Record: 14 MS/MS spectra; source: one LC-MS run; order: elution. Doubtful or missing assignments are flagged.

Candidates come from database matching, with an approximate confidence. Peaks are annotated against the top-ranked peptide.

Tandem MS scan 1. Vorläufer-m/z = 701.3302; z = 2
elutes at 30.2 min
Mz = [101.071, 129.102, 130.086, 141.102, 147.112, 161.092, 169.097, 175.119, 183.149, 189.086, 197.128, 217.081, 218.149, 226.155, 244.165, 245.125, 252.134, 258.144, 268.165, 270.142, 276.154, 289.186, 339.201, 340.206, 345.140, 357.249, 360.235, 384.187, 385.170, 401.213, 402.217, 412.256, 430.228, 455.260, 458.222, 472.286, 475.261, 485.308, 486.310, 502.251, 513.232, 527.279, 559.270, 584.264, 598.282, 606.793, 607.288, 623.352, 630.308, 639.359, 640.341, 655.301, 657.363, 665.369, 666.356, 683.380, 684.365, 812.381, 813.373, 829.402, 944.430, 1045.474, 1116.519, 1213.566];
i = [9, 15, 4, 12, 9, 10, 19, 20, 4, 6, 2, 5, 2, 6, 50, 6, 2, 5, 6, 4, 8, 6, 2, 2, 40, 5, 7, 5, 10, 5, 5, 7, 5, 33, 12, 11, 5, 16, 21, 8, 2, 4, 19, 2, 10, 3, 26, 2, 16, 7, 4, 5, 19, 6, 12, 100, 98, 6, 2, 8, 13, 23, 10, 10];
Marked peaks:
- y1 +K, 147.112
- y2 +E, 276.154
- y4 +PE, 502.251
- y5 +G, 559.270
- y6 +A, 630.308
- y8 +QA, 829.402
- y9 +N(+0.98), 944.430
- y10 +T, 1045.474
- y11 +A, 1116.519
- y12 +P, 1213.566
- y12++, 607.288
- b2 +TS, 189.086
- b5 +PAT, 458.222
- y1-H2O, 129.102
- y1-NH3, 130.086
- y8-NH3, 812.381
- y12-H2O++, 598.282
- a2, 161.092
- a3, 258.144
- a5, 430.228
- internal-PAT-H2O, 252.134
- internal-PAT, 270.142
- internal-TN(+0.98)Q, 345.140
- internal-PATN(+0.98), 385.170
- internal-PATN(+0.98)Q, 513.232
- internal-PATN(+0.98)QA, 584.264
- imm(Q), 101.071
Best candidate: TSPATN(+0.98)QAAGPEEK
Match confidence: almost certain, 98%
PTMs: deamidation on N6

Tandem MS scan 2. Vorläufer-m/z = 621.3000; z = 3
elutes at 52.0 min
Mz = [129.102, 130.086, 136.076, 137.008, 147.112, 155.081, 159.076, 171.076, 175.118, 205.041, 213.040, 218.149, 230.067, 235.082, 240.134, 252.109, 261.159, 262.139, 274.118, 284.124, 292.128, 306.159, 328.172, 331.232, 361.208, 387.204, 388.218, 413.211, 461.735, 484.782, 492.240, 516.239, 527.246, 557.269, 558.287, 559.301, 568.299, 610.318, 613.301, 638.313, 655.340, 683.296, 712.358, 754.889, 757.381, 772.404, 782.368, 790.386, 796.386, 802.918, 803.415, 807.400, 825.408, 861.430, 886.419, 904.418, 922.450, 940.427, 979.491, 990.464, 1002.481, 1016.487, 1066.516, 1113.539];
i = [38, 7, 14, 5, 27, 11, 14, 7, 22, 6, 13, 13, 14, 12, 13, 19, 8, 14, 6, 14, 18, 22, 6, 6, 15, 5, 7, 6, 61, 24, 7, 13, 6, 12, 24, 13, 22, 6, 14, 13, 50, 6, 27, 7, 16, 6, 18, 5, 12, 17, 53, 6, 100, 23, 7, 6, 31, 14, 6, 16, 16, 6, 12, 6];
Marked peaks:
- y1 +K, 147.112
- y4 +PSG, 388.218
- y6 +P(+15.99)G, 558.287
- y7 +P, 655.340
- y7++, 328.172
- y8 +G, 712.358
- y9 +P(+15.99), 825.408
- y9++, 413.211
- y10 +P, 922.450
- y10++, 461.735
- y11 +G, 979.491
- y12 +S, 1066.516
- b2 +TG, 159.076
- b8, 683.296
- b9 +I, 796.386
- b11 +SG, 940.427
- y1-H2O, 129.102
- y1-NH3, 130.086
- y7-NH3, 638.313
- y9-H2O, 807.400
- internal-GP, 155.081
- internal-GP(+15.99), 171.076
- internal-GP(+15.99)P(+15.99), 284.124
Best candidate: TGP(+15.99)P(+15.99)GPSGISGPP(+15.99)GPP(+15.99)GPSGK
Match confidence: less likely, 35%
Could also be: TGPP(+15.99)GP(+15.99)SGISGPP(+15.99)GPP(+15.99)GPSGK (less likely, 35%)
The doubt is over which residue is modified.

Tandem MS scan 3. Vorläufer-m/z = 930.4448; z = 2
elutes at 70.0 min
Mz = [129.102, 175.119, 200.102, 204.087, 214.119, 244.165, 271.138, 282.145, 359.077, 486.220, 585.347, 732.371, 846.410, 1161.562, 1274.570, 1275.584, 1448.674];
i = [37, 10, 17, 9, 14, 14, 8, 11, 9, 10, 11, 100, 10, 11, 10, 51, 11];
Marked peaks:
- y7, 732.371
- y8 +N, 846.410
- y11 +SDL, 1161.562
- y14 +TAN(+0.98), 1448.674
- b2 +VN, 214.119
- y1-H2O, 129.102
- internal-PTTAN(+0.98), 486.220
Best candidate: VNPTTAN(+0.98)SDLNPGATQMK
Match confidence: more likely than not, 80%

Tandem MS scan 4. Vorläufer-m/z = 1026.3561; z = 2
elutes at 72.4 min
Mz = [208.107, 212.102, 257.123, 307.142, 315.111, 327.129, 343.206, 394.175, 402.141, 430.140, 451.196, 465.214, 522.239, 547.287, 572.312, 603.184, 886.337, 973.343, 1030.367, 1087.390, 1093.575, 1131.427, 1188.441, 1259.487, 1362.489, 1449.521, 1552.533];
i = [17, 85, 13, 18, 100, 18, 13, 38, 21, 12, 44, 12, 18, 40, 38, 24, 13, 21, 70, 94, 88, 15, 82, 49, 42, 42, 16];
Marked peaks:
- y2 +C(+57.02)K, 307.142
- y3 +S, 394.175
- y4 +G, 451.196
- y5 +A, 522.239
- y9, 1030.367
- y10 +G, 1087.390
Best candidate: DPN(+0.98)C(+57.02)SC(+57.02)ATGGSC(+57.02)TC(+57.02)AGSC(+57.02)K via the M+1 peak
Match confidence: more likely than not, 65%
Could also be: DPNC(+57.02)SC(+57.02)ATGGSC(+57.02)TC(+57.02)AGSC(+57.02)K via the M+2 peak (less likely, 25%)
The 1 Da shift has two readings: isotope or deamidation.

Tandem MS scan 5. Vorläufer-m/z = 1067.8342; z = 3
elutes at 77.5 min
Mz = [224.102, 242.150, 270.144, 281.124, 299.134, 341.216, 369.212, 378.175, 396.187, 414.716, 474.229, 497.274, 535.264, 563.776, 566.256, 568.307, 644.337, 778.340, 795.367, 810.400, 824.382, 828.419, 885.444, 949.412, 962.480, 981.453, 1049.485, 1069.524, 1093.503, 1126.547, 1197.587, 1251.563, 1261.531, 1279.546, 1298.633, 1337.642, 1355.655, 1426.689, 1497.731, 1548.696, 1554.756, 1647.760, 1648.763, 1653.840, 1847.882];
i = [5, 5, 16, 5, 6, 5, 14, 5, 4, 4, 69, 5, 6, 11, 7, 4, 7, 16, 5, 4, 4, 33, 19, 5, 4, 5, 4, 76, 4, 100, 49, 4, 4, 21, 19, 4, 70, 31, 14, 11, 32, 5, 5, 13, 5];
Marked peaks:
- y4, 474.229
- y6 +GL, 644.337
- y8 +PS, 828.419
- y8++, 414.716
- y9 +G, 885.444
- y11 +PS, 1069.524
- y11++, 535.264
- y12 +G, 1126.547
- y12++, 563.776
- y13 +A, 1197.587
- y14 +T, 1298.633
- y15 +G, 1355.655
- y16 +A, 1426.689
- y17 +A, 1497.731
- y18 +G, 1554.756
- b4, 299.134
- b5 +P, 396.187
- b7 +P(+15.99)G, 566.256
- b12, 1093.503
- b14 +GE, 1279.546
- b17 +P(+15.99)GV, 1548.696
- b18 +V, 1647.760
- b18++, 824.382
- y8-H2O, 810.400
- y15-H2O, 1337.642
- b3-H2O, 224.102
- b4-H2O, 281.124
- b5-H2O, 378.175
- b14-H2O, 1261.531
- a14, 1251.563
- internal-P(+15.99)GV, 270.144
- internal-P(+15.99)GVV, 369.212
- internal-P(+15.99)GVVGA, 497.274
- b18 iso1, 1648.763
Best candidate: GPSGPP(+15.99)GP(+15.99)DGNKGEP(+15.99)GVVGAAGTAGPSGPSGLP(+15.99)GER
Match confidence: about even, 45%

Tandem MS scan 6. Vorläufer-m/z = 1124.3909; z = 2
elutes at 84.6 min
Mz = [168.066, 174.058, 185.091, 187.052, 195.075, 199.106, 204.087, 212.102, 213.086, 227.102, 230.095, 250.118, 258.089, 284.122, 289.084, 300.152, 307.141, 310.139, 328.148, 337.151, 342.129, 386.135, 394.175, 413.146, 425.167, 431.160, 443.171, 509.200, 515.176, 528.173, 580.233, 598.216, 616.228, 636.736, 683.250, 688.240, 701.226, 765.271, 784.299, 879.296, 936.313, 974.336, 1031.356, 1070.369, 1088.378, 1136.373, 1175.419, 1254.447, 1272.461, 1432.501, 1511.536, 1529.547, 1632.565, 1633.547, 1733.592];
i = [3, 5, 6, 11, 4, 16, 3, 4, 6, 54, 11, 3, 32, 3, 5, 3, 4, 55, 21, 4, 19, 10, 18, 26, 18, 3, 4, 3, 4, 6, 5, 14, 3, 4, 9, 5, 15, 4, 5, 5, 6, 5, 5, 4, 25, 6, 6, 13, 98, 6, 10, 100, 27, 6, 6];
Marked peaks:
- y2 +C(+57.02)K, 307.141
- y3 +S, 394.175
- y4 +D, 509.200
- y5 +A, 580.233
- y9, 1088.378
- b2 +DP, 213.086
- b3 +E, 342.129
- b4 +T, 443.171
- y9-H2O, 1070.369
- y14-NH3++, 765.271
- b2-H2O, 195.075
- b4-H2O, 425.167
- a2, 185.091
Best candidate: DPETC(+57.02)PC(+57.02)PSGGSC(+57.02)TC(+57.02)ADSC(+57.02)K via the M+2 peak
Match confidence: highly likely, 90%
PTMs: carbamidomethylation on C5, carbamidomethylation on C7, carbamidomethylation on C13, carbamidomethylation on C15 and carbamidomethylation on C19

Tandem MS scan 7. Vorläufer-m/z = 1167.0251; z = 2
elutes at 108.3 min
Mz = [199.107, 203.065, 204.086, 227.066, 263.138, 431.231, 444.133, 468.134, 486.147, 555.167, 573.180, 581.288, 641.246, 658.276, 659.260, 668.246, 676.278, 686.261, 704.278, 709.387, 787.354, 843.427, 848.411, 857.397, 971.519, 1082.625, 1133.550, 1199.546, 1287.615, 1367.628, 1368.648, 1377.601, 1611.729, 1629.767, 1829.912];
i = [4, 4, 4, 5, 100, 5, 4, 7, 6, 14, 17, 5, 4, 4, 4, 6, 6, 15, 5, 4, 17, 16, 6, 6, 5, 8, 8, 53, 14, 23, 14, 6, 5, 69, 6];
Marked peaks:
- y2 +PF, 263.138
- y4 +PA, 431.231
- y8, 843.427
- y9 +K, 971.519
- y13, 1287.615
- y17, 1629.767
- y19 +SL, 1829.912
- b7, 704.278
- b2-H2O, 227.066
- b5-H2O, 486.147
- b6-H2O, 573.180
- b7-H2O, 686.261
- a7, 676.278
- internal-SD, 203.065
Best candidate: EN(+0.98)GSDSLPSSAGSGDKPLSDPAPF
Match confidence: highly likely, 90%
PTMs: deamidation on N2

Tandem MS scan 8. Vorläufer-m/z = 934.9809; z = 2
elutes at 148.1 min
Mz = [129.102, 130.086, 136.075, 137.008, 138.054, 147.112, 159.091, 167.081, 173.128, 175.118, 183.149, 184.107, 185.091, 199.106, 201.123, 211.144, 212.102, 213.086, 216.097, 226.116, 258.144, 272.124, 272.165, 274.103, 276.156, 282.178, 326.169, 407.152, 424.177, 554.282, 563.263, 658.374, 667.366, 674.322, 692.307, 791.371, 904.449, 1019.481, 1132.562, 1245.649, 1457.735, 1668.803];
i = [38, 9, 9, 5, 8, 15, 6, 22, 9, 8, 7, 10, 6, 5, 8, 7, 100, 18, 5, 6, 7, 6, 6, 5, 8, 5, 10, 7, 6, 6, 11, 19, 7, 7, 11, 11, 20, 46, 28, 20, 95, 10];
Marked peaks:
- y1 +K, 147.112
- y2 +E, 276.156
- y5 +TAD, 563.263
- y6 +Q(+0.98), 692.307
- y7 +V, 791.371
- y8 +L, 904.449
- y9 +D, 1019.481
- y10 +L, 1132.562
- y11 +L, 1245.649
- y13 +PD, 1457.735
- y15 +PN, 1668.803
- b2 +VT, 201.123
- y1-H2O, 129.102
- y1-NH3, 130.086
- y2-H2O, 258.144
- a2, 173.128
- internal-PN-CO, 184.107
- internal-PD-CO, 185.091
- internal-TP, 199.106
- internal-PN, 212.102
- internal-PD, 213.086
- internal-PDL, 326.169
- internal-PNPD, 424.177
- internal-PDLLD, 554.282
- internal-PDLLDL, 667.366
Best candidate: VTPNPDLLDLVQ(+0.98)TADEK
Match confidence: almost certain, 99%
PTMs: deamidation on Q12

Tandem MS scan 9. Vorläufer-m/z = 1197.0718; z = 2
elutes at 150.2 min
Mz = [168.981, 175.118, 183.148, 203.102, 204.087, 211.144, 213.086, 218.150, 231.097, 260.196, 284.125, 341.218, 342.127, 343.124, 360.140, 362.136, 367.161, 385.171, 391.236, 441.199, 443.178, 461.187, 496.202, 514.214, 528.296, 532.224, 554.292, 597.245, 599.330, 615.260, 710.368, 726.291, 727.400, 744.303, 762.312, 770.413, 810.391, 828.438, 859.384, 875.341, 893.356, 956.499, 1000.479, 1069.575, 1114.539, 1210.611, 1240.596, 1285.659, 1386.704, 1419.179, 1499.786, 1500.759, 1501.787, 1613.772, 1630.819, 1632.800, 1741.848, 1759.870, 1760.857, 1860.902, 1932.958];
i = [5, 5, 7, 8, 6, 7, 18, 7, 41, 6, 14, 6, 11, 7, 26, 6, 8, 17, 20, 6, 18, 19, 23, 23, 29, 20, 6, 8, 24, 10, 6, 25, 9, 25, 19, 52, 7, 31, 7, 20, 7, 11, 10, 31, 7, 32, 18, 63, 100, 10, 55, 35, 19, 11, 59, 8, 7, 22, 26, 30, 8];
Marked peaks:
- y2 +IK, 260.196
- y3 +M, 391.236
- y4 +H, 528.296
- y5 +A, 599.330
- y6 +Q, 727.400
- y7 +T, 828.438
- y8 +Q, 956.499
- y9 +L, 1069.575
- y11 +SE, 1285.659
- y12 +T, 1386.704
- y13 +L, 1499.786
- y14 +M, 1630.819
- y15 +E, 1759.870
- y16 +T, 1860.902
- b2 +TE, 231.097
- b3 +E, 360.140
- b4 +T, 461.187
- b5 +A, 532.224
- b7 +TE, 762.312
- b8 +M, 893.356
- y6-NH3, 710.368
- y15-H2O, 1741.848
- b2-H2O, 213.086
- b3-H2O, 342.127
- b4-H2O, 443.178
- b5-H2O, 514.214
- b6-H2O, 615.260
- b7-H2O, 744.303
- b8-H2O, 875.341
- a2, 203.102
- internal-TEM, 362.136
Best candidate: TEETATEMLTSELQTQAHMIK via the M+1 peak
Match confidence: almost certain, 99%
PTMs: none

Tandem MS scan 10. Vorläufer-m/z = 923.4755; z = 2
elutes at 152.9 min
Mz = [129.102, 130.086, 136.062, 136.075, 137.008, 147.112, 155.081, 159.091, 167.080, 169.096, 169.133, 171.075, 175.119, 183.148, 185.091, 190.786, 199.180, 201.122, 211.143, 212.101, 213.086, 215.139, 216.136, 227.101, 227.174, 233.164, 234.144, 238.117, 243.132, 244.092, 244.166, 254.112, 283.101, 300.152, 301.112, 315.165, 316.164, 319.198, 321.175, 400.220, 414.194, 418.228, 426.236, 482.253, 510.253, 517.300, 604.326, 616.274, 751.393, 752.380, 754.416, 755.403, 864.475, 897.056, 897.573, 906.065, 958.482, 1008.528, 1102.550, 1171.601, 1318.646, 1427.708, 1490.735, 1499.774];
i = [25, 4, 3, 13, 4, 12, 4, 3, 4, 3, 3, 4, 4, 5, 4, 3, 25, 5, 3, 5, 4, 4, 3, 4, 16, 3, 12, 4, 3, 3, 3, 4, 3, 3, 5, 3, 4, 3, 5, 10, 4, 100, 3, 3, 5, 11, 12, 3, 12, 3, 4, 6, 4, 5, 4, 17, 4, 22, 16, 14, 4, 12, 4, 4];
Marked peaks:
- y1 +K, 147.112
- y2 +S, 234.144
- y3 +S, 321.175
- y4 +P, 418.228
- y5 +V, 517.300
- y6 +S, 604.326
- y7 +F, 751.393
- y8 +L, 864.475
- y10 +GS, 1008.528
- y11 +Y, 1171.601
- y12 +F, 1318.646
- b2 +LL, 227.174
- b13, 1427.708
- y1-H2O, 129.102
- y1-NH3, 130.086
- y2-H2O, 216.136
- y4-H2O, 400.220
- b5-NH3, 510.253
- a2, 199.180
- internal-PS-H2O, 167.080
- internal-PS, 185.091
- internal-SL, 201.122
- internal-LE-CO, 215.139
- internal-LE, 243.132
- internal-EGN-H2O, 283.101
- internal-LEG, 300.152
- internal-EGN, 301.112
- internal-LEGN, 414.194
- imm(Y), 136.075
Best candidate: LLEGNFYGSLFSVPSSK via the M+1 peak
Match confidence: almost certain, 99%
PTMs: none

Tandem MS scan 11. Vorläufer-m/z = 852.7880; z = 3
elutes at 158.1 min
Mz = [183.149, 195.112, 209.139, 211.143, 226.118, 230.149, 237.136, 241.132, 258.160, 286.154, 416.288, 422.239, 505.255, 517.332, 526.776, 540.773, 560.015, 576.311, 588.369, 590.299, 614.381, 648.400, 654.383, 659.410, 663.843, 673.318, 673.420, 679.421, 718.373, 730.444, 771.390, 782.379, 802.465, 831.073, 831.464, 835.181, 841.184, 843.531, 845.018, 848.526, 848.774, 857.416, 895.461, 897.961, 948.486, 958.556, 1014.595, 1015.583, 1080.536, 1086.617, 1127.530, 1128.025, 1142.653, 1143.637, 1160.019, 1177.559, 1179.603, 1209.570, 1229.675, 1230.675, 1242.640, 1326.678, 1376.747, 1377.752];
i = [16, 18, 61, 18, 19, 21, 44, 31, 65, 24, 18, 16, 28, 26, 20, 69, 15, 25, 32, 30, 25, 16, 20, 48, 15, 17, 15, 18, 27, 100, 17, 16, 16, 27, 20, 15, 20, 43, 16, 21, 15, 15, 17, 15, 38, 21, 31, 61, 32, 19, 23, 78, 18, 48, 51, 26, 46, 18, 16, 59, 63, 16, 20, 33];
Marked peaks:
- y4, 416.288
- y5 +T, 517.332
- y6 +A, 588.369
- y7 +A, 659.410
- y8 +A, 730.444
- y9 +I, 843.531
- y10 +N(+0.98), 958.556
- y11 +G, 1015.583
- y12 +A, 1086.617
- y13 +G, 1143.637
- y14 +S, 1230.675
- y15 +F, 1377.752
- b2 +TK, 230.149
- b7, 782.379
- b8 +L, 895.461
- b10++ +GG, 505.255
- b11 +A, 1080.536
- b11++, 540.773
- b12 +V, 1179.603
- b12++, 590.299
- b13 +F, 1326.678
- b13++, 663.843
- b16++ +SGA, 771.390
- b18++ +GN(+0.98), 857.416
Best candidate: TKEQASHLGGAVFSGAGN(+0.98)IAAATGLVK
Match confidence: almost certain, 99%
PTMs: deamidation on N18

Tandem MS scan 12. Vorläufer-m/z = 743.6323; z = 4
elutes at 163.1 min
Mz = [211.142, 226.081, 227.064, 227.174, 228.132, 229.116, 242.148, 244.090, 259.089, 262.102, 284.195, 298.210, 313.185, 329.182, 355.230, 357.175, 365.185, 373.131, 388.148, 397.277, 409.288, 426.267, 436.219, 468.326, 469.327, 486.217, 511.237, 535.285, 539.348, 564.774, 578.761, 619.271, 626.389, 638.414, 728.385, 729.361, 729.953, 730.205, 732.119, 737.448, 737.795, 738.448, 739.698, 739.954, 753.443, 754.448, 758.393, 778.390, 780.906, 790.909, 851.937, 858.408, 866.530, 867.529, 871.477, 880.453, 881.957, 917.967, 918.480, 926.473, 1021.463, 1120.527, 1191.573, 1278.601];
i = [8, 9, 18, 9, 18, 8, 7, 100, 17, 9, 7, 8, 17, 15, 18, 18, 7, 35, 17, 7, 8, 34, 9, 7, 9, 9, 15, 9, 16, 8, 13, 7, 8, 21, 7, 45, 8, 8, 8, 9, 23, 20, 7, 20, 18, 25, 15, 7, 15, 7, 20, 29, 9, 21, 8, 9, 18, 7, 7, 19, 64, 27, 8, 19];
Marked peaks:
- y4, 436.219
- y5 +V, 535.285
- y7 +GH, 729.361
- y7++, 365.185
- y8 +E, 858.408
- y9 +Y, 1021.463
- y9++, 511.237
- y10 +V, 1120.527
- y11 +A, 1191.573
- y12 +S, 1278.601
- y16++, 851.937
- y21+++, 778.390
- b3 +GAD, 244.090
- b4 +I, 357.175
- b15++, 790.909
- b18++ +LSA, 926.473
- b3-H2O, 226.081
- b17-H2O++, 881.957
- b18-NH3++, 917.967
- internal-PL, 211.142
- internal-LL, 227.174
- internal-IN, 228.132
- internal-DI, 229.116
Best candidate: GADINAPDKHHITPLLSAVYEGHVSCVK
Match confidence: highly likely, 90%
PTMs: none

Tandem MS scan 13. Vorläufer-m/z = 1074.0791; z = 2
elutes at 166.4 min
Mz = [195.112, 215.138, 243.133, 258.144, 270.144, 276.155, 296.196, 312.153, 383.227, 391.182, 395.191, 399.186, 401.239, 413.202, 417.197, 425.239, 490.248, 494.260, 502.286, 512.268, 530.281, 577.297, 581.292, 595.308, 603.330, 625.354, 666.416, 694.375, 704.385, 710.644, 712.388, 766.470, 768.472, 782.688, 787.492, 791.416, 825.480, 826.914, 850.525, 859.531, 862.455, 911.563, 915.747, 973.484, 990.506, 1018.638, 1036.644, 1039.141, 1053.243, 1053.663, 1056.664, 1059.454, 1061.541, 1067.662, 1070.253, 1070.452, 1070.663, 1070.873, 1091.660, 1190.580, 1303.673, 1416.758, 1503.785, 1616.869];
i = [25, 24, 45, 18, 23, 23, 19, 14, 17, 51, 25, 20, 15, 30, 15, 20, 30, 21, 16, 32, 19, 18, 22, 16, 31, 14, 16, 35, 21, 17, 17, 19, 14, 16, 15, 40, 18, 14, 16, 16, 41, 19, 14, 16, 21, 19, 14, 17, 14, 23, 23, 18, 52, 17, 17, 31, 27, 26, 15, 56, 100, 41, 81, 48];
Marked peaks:
- y2 +EK, 276.155
- y3 +D, 391.182
- y4 +V, 490.248
- y5 +L, 603.330
- y6 +T, 704.385
- y7 +S, 791.416
- y8 +A, 862.455
- y9 +Q, 990.506
- y10 +A, 1061.541
- y11 +E, 1190.580
- y12 +L, 1303.673
- y13 +I, 1416.758
- y14 +S, 1503.785
- y15 +L, 1616.869
- b2 +LE, 243.133
- b5 +STV, 530.281
- y2-H2O, 258.144
- y9-NH3, 973.484
- b3-H2O, 312.153
- b4-H2O, 413.202
- b5-H2O, 512.268
- b6-H2O, 625.354
- b7-H2O, 712.388
- b8-H2O, 825.480
- a2, 215.138
- a5, 502.286
- internal-STVL, 401.239
- internal-ESTV, 417.197
Best candidate: LESTVLSILEAQASTLVDEK via the M+1 peak
Match confidence: almost certain, 99%
PTMs: none

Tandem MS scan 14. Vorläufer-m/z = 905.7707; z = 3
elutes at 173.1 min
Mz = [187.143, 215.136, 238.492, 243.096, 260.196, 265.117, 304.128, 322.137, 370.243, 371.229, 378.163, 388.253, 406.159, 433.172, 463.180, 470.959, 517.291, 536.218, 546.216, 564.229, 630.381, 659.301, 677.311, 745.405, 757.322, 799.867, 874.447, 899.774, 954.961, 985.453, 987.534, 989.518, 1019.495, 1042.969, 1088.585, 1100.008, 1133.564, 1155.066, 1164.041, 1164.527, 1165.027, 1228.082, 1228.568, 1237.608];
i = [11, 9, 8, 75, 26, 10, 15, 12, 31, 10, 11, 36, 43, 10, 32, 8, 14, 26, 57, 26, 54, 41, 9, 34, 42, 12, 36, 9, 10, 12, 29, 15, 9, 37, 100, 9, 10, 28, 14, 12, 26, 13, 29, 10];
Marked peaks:
- y2 +LK, 260.196
- y3 +Q, 388.253
- y4 +E, 517.291
- y5 +L, 630.381
- y6 +D, 745.405
- y7 +E, 874.447
- y8 +L, 987.534
- y9 +T, 1088.585
- y3-H2O, 370.243
- y3-NH3, 371.229
- parent-H2O+++, 899.774
Best candidate: AEY(+79.97)GTLLQDLTN(+0.98)NITLEDLEQLK
Match confidence: about even, 40%
Could also be: AEY(+79.97)GTLLQDLTNN(+0.98)ITLEDLEQLK (less likely, 30%); AEYGT(+79.97)LLQDLTNNITLEDLEQLK via the M+1 peak (less likely, 5%)

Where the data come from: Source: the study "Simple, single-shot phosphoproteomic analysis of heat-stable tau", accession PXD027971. Species listed for the study: Macaca mulatta and Rattus norvegicus. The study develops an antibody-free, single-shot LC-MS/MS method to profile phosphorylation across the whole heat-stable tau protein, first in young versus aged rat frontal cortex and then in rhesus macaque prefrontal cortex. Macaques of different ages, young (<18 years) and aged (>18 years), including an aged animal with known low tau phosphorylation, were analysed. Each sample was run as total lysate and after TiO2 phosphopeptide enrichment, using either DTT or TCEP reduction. The protein sample was treated with trypsin for digestion. Mass spectrometer: Q Exactive.